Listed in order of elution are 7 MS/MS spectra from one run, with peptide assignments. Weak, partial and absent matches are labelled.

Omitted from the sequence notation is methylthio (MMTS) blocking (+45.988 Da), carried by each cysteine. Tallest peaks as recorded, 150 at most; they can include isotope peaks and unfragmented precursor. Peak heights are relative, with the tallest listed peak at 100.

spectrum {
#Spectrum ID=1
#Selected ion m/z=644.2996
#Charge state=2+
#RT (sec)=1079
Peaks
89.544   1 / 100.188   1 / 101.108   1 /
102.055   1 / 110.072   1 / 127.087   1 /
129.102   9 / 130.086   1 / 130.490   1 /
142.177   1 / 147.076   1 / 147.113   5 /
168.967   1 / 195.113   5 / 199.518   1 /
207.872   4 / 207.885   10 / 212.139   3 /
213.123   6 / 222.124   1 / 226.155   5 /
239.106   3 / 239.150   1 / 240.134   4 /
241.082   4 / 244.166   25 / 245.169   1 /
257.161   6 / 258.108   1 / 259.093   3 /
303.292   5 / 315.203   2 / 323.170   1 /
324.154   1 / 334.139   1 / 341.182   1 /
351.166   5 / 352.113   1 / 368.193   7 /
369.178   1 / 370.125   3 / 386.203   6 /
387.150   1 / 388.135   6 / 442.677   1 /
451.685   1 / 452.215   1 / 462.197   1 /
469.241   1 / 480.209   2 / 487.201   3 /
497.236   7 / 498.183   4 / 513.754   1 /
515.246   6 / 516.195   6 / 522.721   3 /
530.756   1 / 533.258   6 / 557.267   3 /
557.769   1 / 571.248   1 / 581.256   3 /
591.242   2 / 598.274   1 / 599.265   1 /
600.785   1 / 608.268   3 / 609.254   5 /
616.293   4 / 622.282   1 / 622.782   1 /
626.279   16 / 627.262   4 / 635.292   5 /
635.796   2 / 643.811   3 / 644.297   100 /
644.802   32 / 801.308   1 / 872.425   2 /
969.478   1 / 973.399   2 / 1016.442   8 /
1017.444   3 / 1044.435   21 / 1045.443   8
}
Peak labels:
y1 147.11
y2 244.17
y3 315.20
y8 872.43
y9 969.48
y10^2+ 513.75
y11^2+ 557.27
y12^2+ 600.79
b8 801.31
b9^2+ 451.69
b10 973.40
b10^2+ 487.20
b11 1044.44
b11^2+ 522.72
b12^2+ 571.25
y1-H2O 129.10
y1-NH3 130.09
y2-H2O 226.16
b9-H2O^2+ 442.68
a2 147.08
a11 1016.44
prec-H2O^2+ 635.29
prec^2+ 644.30
AAP internal 240.13
TAAP internal 341.18
immonium K 101.11
immonium H 110.07
y2 iso1 245.17
y11^2+ iso1 557.77
prec-H2O^2+ iso1 635.80
prec^2+ iso1 644.80
a11 iso1 1017.44
b11 iso1 1045.44
Putative peptide: SSSGPPHETAAPK + a sodium ion in place of a proton (+21.982 Da) (site open)
Estimated confidence: 90%
Organism: Mus musculus
Observed mass: 1286.585 Da

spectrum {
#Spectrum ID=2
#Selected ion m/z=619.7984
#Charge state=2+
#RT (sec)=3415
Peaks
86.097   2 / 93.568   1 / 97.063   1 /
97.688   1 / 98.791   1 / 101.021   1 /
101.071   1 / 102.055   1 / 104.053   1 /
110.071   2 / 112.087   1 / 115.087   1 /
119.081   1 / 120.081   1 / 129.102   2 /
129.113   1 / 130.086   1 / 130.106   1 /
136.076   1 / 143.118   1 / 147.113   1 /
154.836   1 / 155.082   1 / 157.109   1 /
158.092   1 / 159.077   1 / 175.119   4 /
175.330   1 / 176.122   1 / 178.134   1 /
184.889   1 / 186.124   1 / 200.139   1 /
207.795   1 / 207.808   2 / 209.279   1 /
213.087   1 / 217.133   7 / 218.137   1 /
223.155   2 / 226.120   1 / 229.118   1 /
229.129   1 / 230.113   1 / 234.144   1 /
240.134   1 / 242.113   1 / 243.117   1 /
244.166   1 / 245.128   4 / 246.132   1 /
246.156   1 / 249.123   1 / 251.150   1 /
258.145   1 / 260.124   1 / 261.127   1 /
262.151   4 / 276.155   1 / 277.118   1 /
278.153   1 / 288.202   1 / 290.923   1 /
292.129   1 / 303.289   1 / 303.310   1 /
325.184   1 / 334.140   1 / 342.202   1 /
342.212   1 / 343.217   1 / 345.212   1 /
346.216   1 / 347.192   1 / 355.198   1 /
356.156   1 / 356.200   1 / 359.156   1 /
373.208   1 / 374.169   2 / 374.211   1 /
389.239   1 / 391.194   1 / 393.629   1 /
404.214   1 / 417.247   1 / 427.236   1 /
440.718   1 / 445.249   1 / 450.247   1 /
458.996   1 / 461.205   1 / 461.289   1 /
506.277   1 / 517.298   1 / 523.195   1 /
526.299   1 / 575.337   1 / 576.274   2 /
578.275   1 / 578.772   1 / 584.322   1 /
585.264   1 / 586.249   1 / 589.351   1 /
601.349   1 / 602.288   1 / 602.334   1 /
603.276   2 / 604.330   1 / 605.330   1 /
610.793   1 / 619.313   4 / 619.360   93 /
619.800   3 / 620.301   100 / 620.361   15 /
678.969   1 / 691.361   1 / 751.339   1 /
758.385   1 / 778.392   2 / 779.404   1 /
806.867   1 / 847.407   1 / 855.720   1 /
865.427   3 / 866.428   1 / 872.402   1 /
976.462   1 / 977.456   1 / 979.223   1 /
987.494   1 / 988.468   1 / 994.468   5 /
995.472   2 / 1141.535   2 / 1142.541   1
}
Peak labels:
y1 147.11
y2 276.16
y3 347.19
y4 404.21
y5 517.30
y6 604.33
y7 691.36
y8 778.39
y9 865.43
y10 994.47
y11 1141.54
b2 245.13
b3 374.17
b4 461.21
y1-H2O 129.10
y1-NH3 130.09
y2-H2O 258.15
y9-H2O 847.41
y10-H2O 976.46
b3-H2O 356.16
a2 217.13
prec-H2O^2+ 610.79
prec^2+ 619.80
FE-CO internal 249.12
FE internal 277.12
immonium L/I 86.10
immonium E 102.06
immonium F 120.08
y1-H2O iso1 130.11
a2 iso1 218.14
b2 iso1 246.13
y6 iso1 605.33
y9 iso1 866.43
y10 iso1 995.47
y11 iso1 1142.54
Putative peptide: PFESSSSLGAEK
Estimated confidence: 99%
Modifications: none
Molecular formula: C53H83N13O21
Organism: Mus musculus
Observed mass: 1237.582 Da

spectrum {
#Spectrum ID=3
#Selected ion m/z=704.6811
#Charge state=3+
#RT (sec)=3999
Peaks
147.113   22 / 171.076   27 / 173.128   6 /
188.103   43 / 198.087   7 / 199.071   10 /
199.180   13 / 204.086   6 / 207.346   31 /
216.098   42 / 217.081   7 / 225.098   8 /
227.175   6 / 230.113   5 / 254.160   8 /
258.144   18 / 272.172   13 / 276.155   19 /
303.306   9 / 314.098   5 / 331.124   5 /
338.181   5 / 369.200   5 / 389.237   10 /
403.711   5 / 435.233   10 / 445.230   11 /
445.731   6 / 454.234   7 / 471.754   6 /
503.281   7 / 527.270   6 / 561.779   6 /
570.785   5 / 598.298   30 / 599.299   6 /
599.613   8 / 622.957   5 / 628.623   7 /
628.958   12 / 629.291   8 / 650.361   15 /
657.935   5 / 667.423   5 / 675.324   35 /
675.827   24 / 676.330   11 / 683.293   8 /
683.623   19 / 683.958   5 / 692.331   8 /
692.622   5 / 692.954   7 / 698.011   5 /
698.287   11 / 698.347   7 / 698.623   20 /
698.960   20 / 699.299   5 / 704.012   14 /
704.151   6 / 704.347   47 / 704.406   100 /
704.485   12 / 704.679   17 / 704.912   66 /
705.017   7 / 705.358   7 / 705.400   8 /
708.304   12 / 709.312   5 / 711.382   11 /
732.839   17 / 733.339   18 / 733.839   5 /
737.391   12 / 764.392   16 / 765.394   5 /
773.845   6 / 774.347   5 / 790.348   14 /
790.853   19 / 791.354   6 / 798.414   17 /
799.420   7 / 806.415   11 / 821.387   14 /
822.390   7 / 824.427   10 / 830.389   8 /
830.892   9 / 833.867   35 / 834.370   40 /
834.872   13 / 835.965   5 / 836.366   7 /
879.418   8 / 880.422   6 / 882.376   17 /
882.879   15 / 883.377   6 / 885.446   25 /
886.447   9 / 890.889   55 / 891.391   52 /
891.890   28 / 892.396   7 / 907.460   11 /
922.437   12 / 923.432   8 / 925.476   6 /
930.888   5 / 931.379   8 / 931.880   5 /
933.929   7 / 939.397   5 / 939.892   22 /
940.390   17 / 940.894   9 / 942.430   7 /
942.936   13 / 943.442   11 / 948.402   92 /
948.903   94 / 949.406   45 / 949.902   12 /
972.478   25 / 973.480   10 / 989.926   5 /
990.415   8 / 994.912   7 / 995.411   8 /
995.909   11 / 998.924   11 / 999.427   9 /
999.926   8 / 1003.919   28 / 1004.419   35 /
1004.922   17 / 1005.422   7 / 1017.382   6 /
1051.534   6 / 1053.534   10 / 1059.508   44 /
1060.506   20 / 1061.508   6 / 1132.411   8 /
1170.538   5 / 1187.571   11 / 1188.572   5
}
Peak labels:
y2 272.17
y3 435.23
y4 598.30
y5 711.38
y6 798.41
y7 885.45
y8 972.48
y9 1059.51
y10 1187.57
b2 254.16
b6 650.36
b7 737.39
b7^2+ 369.20
b8 824.43
b9 925.48
b10 1053.53
b10^2+ 527.27
b11^2+ 570.79
y10-NH3 1170.54
b8-H2O 806.42
b8-H2O^2+ 403.71
b9-H2O 907.46
b9-H2O^2+ 454.23
b11-H2O^2+ 561.78
b14-H2O^2+ 692.33
prec^3+ 704.68
y4 iso1 599.30
prec^3+ iso1 705.02
prec^3+ iso2 705.36
y6 iso1 799.42
y7 iso1 886.45
y8 iso1 973.48
y9 iso1 1060.51
y9 iso2 1061.51
y10 iso1 1188.57
Putative peptide: PRPVAESSTQSSSSIYYPR
Estimated confidence: 99%
Modifications: none
Molecular formula: C91H142N26O32
Organism: Mus musculus
Observed mass: 2111.021 Da

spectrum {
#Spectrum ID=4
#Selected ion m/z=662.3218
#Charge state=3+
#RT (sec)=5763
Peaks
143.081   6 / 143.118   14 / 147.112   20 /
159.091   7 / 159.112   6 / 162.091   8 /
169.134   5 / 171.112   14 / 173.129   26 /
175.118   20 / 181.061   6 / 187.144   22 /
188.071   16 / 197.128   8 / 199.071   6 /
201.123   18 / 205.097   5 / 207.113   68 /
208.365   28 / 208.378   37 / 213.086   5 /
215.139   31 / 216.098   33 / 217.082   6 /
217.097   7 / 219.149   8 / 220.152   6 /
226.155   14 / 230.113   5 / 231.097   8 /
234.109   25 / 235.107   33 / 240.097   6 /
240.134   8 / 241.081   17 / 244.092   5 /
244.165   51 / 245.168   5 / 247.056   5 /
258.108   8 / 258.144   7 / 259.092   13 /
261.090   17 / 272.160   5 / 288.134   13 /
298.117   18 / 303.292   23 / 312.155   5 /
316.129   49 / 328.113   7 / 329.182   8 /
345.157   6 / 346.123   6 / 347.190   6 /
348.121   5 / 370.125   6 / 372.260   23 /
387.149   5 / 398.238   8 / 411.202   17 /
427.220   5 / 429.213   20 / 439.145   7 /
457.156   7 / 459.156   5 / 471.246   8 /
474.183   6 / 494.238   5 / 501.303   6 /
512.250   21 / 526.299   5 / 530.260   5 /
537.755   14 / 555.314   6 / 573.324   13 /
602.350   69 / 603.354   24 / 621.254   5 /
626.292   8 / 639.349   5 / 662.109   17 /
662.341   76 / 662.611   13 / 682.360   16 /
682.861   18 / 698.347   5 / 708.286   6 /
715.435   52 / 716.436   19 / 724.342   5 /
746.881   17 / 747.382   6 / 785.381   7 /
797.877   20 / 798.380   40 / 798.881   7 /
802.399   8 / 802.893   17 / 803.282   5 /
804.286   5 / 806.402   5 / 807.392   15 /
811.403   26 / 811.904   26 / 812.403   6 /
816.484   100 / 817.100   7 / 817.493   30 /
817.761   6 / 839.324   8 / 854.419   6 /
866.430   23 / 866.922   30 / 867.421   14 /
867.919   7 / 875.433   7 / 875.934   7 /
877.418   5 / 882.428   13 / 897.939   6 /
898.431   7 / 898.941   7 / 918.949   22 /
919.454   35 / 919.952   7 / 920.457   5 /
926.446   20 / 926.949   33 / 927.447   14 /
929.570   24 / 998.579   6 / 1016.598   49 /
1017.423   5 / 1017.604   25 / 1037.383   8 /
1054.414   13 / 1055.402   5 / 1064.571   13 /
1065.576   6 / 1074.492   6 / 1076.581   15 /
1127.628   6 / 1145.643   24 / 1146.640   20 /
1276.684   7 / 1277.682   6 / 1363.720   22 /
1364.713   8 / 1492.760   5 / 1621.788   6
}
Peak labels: nothing assigned
Putative peptide: unknown
Observed mass: 1983.944 Da

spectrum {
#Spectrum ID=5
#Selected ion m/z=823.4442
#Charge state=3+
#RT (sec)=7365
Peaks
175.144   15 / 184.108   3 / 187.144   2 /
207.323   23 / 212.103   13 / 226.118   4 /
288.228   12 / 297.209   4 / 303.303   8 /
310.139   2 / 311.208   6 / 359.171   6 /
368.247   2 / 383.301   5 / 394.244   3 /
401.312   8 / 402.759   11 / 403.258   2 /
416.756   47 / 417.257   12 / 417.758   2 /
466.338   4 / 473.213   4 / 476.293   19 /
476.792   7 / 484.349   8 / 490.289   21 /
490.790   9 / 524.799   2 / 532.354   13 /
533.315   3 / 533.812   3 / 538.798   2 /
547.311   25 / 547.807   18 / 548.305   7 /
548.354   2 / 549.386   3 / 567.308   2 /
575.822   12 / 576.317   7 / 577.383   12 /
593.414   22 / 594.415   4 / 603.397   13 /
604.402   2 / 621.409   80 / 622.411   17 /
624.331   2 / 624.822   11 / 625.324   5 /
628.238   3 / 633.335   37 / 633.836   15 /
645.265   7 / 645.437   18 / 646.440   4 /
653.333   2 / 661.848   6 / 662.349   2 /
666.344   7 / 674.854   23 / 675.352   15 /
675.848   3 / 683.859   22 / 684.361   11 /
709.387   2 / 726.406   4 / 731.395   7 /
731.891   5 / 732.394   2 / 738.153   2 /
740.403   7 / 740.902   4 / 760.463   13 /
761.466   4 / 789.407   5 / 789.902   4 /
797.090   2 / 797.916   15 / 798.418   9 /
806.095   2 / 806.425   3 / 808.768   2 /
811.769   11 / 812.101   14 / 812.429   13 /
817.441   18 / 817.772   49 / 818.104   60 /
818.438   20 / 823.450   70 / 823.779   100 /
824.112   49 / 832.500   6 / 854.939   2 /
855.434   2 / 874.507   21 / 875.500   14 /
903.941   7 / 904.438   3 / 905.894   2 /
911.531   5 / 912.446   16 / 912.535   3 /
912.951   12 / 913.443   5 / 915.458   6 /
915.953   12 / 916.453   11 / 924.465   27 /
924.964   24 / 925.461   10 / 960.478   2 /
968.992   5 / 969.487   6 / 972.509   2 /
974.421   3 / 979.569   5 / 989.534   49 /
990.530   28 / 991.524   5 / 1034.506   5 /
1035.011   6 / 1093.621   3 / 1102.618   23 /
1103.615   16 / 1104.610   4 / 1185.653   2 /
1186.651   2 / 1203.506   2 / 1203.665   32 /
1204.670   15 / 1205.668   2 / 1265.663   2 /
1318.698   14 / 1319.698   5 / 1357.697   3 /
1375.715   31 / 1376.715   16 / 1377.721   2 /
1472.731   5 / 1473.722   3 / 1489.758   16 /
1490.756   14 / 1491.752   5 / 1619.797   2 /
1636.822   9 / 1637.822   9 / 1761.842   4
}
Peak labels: nothing assigned
Putative peptide: no reliable match
Observed mass: 2467.311 Da

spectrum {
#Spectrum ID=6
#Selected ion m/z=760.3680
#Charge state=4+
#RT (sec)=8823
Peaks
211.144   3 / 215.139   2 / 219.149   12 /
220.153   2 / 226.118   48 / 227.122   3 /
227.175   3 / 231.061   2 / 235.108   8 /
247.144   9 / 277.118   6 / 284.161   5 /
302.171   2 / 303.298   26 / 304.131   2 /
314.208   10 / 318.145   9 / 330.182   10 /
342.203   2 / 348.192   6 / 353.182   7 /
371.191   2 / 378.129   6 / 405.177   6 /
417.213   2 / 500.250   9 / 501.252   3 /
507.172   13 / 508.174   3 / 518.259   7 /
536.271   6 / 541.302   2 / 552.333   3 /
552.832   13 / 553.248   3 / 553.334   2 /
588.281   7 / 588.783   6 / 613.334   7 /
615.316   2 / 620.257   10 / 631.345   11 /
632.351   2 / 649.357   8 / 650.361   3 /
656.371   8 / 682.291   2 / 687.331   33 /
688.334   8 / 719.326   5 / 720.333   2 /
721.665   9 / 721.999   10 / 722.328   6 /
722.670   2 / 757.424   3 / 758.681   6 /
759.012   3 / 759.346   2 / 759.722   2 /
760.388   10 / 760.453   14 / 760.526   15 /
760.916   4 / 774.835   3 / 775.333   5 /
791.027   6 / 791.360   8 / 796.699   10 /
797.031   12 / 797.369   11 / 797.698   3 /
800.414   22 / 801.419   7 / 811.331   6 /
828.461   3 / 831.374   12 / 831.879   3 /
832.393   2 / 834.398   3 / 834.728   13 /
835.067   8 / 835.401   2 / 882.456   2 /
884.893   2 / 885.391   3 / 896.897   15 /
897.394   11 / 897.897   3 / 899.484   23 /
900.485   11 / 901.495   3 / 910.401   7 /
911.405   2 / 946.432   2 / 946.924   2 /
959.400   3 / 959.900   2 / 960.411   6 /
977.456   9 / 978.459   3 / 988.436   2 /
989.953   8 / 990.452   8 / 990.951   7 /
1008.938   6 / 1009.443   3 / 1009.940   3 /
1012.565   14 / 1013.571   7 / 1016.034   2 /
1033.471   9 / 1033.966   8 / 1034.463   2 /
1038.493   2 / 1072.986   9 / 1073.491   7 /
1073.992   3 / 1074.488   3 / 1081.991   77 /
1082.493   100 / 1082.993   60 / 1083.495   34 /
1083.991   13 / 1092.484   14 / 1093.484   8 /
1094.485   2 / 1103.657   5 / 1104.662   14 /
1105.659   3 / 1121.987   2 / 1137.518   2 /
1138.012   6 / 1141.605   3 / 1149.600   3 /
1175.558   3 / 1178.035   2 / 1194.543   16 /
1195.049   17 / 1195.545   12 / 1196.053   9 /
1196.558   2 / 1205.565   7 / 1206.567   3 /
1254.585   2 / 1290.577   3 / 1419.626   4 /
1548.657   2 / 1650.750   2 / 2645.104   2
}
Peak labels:
y5 553.25
y6 682.29
y7 811.33
y8 910.40
y9 1038.49
y10 1175.56
y10^2+ 588.28
y11 1290.58
y12 1419.63
y13 1548.66
y13^2+ 774.84
y14^2+ 831.37
y15^2+ 896.90
y16^2+ 946.43
y17^2+ 989.95
y18^2+ 1033.47
y19^2+ 1081.99
y19^3+ 721.67
y21^2+ 1194.54
y21^3+ 796.70
y22^3+ 834.40
b5 536.27
b6 649.36
y19-H2O^2+ 1072.99
y20-NH3^2+ 1137.52
b3-H2O 318.15
b4-H2O 405.18
b5-H2O 518.26
b6-H2O 631.35
SLL internal 314.21
FSL-H2O internal 330.18
FSL internal 348.19
PSSV internal 371.19
PSSVML internal 615.32
y10^2+ iso1 588.78
b6-H2O iso1 632.35
b6 iso1 650.36
y19^3+ iso1 722.00
y19^3+ iso2 722.33
y13^2+ iso1 775.33
y21^3+ iso1 797.03
y21^3+ iso2 797.37
y21^3+ iso3 797.70
y14^2+ iso1 831.88
y22^3+ iso1 834.73
y22^3+ iso2 835.07
y22^3+ iso3 835.40
y15^2+ iso1 897.39
y15^2+ iso2 897.90
y8 iso1 911.41
y17^2+ iso1 990.45
y17^2+ iso2 990.95
y18^2+ iso1 1033.97
y18^2+ iso2 1034.46
y19-H2O^2+ iso1 1073.49
y19-H2O^2+ iso2 1073.99
y19-H2O^2+ iso3 1074.49
y19^2+ iso1 1082.49
y19^2+ iso2 1082.99
y19^2+ iso3 1083.50
y20-NH3^2+ iso1 1138.01
y21^2+ iso1 1195.05
y21^2+ iso2 1195.55
y21^2+ iso3 1196.05
Putative peptide: TSFSLLPQPSSVMLEEDHKVEESCAVK selected as M+2
Estimated confidence: 99%
Modifications: only the fixed ones
Molecular formula: C130H210N32O45S3
Organism: Mus musculus
Observed mass: 3037.443 Da (M+2 peak)

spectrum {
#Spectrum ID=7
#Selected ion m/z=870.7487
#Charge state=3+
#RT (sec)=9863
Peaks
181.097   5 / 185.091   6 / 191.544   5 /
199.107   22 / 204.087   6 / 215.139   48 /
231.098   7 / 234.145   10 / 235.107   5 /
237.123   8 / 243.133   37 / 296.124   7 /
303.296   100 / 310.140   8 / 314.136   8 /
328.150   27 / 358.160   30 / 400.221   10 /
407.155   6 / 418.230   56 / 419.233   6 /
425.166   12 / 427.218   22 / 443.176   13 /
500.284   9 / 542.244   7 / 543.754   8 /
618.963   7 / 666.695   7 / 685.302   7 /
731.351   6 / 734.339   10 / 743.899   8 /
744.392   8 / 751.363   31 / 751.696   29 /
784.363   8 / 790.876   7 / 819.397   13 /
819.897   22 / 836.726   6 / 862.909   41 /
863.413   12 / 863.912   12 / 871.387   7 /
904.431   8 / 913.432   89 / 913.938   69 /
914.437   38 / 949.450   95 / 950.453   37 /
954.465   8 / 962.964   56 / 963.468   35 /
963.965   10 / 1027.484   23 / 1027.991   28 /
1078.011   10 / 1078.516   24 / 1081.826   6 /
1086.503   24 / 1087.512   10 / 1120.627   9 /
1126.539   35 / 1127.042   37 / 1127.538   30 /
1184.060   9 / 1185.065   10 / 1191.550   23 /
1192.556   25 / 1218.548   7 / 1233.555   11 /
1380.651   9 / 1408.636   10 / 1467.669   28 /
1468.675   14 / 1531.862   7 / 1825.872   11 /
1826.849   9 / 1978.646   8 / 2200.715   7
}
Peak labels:
y2 234.15
y4 418.23
y9 949.45
y10 1086.50
y10^2+ 543.75
y12 1380.65
y13 1467.67
y13^2+ 734.34
y14^2+ 790.88
y15^2+ 819.40
y16^2+ 862.91
y17 1825.87
y17^2+ 913.43
y18^2+ 962.96
y19^2+ 1027.48
y20^2+ 1078.01
y21^2+ 1126.54
y21^3+ 751.36
y22^2+ 1184.06
b2 243.13
b3 358.16
b6 685.30
b7 784.36
y4-H2O 400.22
y17-H2O^2+ 904.43
y18-NH3^2+ 954.47
a2 215.14
PT-H2O internal 181.10
PS internal 185.09
PT internal 199.11
TE internal 231.10
SF internal 235.11
DPT-H2O internal 296.12
PTE-H2O internal 310.14
DPT internal 314.14
PTE internal 328.15
PTEV internal 427.22
EDPT internal 443.18
y4 iso1 419.23
y21^3+ iso1 751.70
y15^2+ iso1 819.90
y16^2+ iso1 863.41
y16^2+ iso2 863.91
y17^2+ iso1 913.94
y17^2+ iso2 914.44
y9 iso1 950.45
y18^2+ iso1 963.47
y18^2+ iso2 963.97
y19^2+ iso1 1027.99
y20^2+ iso1 1078.52
y10 iso1 1087.51
y21^2+ iso1 1127.04
y21^2+ iso2 1127.54
y13 iso1 1468.68
Putative peptide: LEDPTEVTSGLSFFHPICATPSSK selected as M+1
Estimated confidence: 99%
Modifications: only the fixed ones
Molecular formula: C115H177N27O38S2
Organism: Mus musculus
Observed mass: 2609.224 Da (M+1 peak)

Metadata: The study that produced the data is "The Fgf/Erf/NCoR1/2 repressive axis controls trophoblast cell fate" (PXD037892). Species of origin: Mus musculus. Anti-FLAG M2 co-immunoprecipitation from nuclear extracts of Tbl1x-3xFlag trophoblast stem cells; on-bead trypsin/LysC digestion; nano RSLC coupled to Orbitrap Fusion Lumos or Q Exactive HF. Sample conditions: strain: TSGFP trophoblast stem cell line; material: trophoblast stem cells; genotype: Tbl1x-3xFlag overexpression; treatment: PD0325901; dose: 3 µM; extract: anti-FLAG co-immunoprecipitation of nuclear extract, on-bead digest; method: Q Exactive HF. Peptides were produced with trypsin as the protease. The experiment used HCD for fragmentation.